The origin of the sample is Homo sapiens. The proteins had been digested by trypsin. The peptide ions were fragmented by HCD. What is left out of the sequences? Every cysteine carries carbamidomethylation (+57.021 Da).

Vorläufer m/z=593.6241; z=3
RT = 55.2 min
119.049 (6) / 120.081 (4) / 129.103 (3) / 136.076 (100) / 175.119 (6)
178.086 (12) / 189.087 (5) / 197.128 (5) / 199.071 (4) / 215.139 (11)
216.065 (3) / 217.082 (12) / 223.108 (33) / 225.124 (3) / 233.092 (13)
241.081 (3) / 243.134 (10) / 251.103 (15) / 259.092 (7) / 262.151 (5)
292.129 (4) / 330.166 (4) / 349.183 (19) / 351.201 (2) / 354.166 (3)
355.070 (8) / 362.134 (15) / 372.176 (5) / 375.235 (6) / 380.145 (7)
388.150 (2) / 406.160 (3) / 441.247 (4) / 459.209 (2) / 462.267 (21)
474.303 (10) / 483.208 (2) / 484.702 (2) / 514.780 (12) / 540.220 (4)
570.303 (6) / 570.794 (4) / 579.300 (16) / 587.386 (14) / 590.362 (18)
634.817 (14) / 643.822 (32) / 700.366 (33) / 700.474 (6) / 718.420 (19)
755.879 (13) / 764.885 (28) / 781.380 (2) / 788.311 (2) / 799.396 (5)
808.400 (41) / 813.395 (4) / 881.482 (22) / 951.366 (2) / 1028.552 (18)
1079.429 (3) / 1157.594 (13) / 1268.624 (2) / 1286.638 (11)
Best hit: YSEIEEFYQKLSSR, probability 0.99
Modified residues: none
Elemental formula: C80H119N19O27
Theoretical neutral mass: 1777.8523 Da
Matched intensity: 86%
Source protein: HCLS1-binding protein 3 (HS1BP3, Q53T59)
Marked peaks: 136.08 imm Y; 808.40 y13^2; 223.11 a2; 700.37 y11^2; 643.82 y10^2; 764.89 y12^2; 881.48 y7; 462.27 y4; 718.42 y6; 349.18 y3; 1028.55 y8; 590.36 y5; 579.30 y9^2; 251.10 b2; 362.13 b3-H2O; 634.82 y10-H2O^2; 1157.59 y9; 755.88 y12-H2O^2; 233.09 b2-H2O; 514.78 y8^2; 217.08 SE internal; 215.14 EI-CO internal; 1286.64 y10; 243.13 EI internal; 259.09 EE internal; 380.15 b3; 175.12 y1; 372.18 EIE internal; 262.15 y2; 799.40 y13-H2O^2; 189.09 SE-CO internal; 330.17 SEI internal; 120.08 imm F; 441.25 y7^2; 292.13 YQ internal; 199.07 SE-H2O internal; 225.12 EI-H2O internal; 354.17 EIE-H2O internal; 241.08 EE-H2O internal; 406.16 EEF internal; 388.15 EEF-H2O internal; 459.21 SEIE internal; 1268.62 y10-H2O; 351.20 y6-NH3^2
Probably mixed in: M[Oxidation]MSGHVEYQILVVTR (3+), giving 375.24 y3; 474.30 y4; 587.39 y5; 700.47 y6; 788.31 b7; 951.37 b8; 1079.43 b9